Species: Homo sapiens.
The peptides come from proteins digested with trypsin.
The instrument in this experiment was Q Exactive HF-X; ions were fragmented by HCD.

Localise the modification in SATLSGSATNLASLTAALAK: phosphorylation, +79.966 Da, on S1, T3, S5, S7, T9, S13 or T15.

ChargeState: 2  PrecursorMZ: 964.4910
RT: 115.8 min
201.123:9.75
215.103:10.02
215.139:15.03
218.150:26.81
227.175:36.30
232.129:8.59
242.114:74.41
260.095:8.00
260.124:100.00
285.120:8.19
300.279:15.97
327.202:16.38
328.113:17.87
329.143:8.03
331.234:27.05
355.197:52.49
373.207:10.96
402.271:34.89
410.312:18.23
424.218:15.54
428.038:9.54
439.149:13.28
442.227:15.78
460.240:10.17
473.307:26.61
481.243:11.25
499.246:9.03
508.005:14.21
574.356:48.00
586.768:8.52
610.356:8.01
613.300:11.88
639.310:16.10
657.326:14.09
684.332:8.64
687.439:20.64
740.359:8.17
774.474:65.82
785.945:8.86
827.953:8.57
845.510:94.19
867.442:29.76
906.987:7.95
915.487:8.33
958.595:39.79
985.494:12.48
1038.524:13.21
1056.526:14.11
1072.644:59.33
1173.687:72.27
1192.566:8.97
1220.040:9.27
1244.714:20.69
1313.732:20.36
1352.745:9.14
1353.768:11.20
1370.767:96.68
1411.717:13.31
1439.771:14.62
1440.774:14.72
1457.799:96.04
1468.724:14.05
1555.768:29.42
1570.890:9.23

On the basis of b5 at 460.240, y14 at 1411.717 and y15 at 1468.724, the site that fits is S7, not S5. The modification must be on S7, not on T9, to fit y12 at 1173.687 and y13 at 1244.714. The evidence from b3 at 260.124, y15 at 1468.724 and y16 at 1555.768 fits S7 and not T3. So it is S7: SATLSGS[+79.9663]ATNLASLTAALAK.

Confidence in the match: 0.99
Fragment matches: 218.150 is y2 +AK, 331.234 is y3 +L, 402.271 is y4 +A, 473.307 is y5 +A, 574.356 is y6 +T, 687.439 is y7 +L, 774.474 is y8 +S, 845.510 is y9 +A, 958.595 is y10 +L, 1072.644 is y11 +N, 1173.687 is y12 +T, 1244.714 is y13 +A, 1411.717 is y14 +S[+79.9663], 1468.724 is y15 +G, 1555.768 is y16 +S, 260.124 is b3 +SAT, 373.207 is b4 +L, 460.240 is b5 +S, 201.123 is y2-NH3, 1313.732 is y14-H3PO4, 1370.767 is y15-H3PO4, 1457.799 is y16-H3PO4, 1570.890 is y17-H3PO4, 785.945 is y17-H3PO4²⁺, 242.114 is b3-H2O, 355.197 is b4-H2O, 442.227 is b5-H2O, 499.246 is b6-H2O, 657.326 is b8-H3PO4, 985.494 is b11-H3PO4, 1056.526 is b12-H3PO4, 232.129 is a3, 215.139 is internal TL, 327.202 is internal AALA